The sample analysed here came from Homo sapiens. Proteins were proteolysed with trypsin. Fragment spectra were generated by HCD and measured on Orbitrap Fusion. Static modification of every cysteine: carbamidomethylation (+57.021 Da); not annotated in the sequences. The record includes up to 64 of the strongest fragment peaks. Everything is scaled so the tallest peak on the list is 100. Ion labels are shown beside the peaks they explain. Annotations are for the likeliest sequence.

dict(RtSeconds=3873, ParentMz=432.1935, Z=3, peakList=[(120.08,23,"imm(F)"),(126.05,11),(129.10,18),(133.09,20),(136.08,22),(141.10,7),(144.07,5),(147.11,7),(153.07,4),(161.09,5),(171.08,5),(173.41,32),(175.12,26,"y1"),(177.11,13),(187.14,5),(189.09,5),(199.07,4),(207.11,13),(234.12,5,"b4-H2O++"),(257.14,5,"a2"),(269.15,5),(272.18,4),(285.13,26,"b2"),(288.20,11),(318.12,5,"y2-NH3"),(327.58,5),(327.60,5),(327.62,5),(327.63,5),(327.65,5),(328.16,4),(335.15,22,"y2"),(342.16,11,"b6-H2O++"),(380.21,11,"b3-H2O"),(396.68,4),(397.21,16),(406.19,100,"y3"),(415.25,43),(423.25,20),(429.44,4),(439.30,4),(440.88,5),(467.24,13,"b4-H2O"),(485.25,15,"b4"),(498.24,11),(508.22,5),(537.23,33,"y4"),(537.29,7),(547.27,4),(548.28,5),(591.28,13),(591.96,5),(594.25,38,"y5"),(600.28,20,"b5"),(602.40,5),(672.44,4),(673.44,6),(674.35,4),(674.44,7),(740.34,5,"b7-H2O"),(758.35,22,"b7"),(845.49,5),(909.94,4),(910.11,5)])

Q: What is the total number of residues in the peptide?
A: 11 residues long.

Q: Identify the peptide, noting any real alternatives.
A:
#1 HFLSDTGMACR 0.99

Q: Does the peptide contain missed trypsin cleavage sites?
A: None.